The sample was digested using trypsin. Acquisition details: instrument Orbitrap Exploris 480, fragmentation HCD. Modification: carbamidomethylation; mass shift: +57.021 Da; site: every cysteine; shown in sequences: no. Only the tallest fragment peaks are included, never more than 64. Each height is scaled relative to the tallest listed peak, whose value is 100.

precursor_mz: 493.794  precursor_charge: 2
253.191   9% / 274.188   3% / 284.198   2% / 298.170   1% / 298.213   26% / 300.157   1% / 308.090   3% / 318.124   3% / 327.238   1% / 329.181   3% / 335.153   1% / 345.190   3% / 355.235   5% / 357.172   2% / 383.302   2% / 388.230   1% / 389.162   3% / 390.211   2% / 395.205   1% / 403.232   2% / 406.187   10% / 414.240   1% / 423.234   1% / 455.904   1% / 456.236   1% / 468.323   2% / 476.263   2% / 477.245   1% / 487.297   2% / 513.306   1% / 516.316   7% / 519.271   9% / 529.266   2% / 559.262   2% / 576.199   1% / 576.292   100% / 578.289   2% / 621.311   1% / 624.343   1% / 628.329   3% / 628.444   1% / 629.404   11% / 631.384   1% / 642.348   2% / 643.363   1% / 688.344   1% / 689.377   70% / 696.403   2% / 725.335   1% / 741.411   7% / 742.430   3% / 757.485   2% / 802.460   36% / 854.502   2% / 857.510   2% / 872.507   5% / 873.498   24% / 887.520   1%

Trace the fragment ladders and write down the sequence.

For precursor m/z 493.794 and charge 2+: neutral mass 985.573 Da.

y-ion ladder, read starting at the C-terminus, from H2O plus a proton (19.018):
y2 335.153: +316.135 = possibly C(+57.02) + R
y3 406.187: +71.034 = A
y4 519.271: +113.084 = L/I
y5 576.292: +57.021 = G
y6 689.377: +113.085 = L/I
y7 802.460: +113.083 = L/I
y8 873.498: +71.038 = A
From: last y ion; to: whole peptide (MH+); difference: 113.08 = L/I

The b-ion series, read from the N-terminus, with a start of 1.007 (one proton):
b 298.213: +297.206 = a gap (residues unknown)
b 468.323: +170.110 = possibly A + V, or G + L/I

Partial sequence: LALLGLA{316.135}. Read L as L or I.

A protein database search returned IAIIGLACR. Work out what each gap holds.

Gap 316.135 -> C(+57.02)R (316.132)
Total: 985.574 Da calculated, 985.573 Da from the precursor.

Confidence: 99%
Explained peaks: [(335.153, "y2"), (406.187, "y3"), (519.271, "y4"), (576.292, "y5"), (689.377, "y6"), (345.190, "y6^2"), (802.460, "y7"), (873.498, "y8"), (298.213, "b3"), (468.323, "b5"), (318.124, "y2-NH3"), (389.162, "y3-NH3"), (559.262, "y5-NH3"), (284.198, "IIG internal"), (355.235, "AIIG internal")]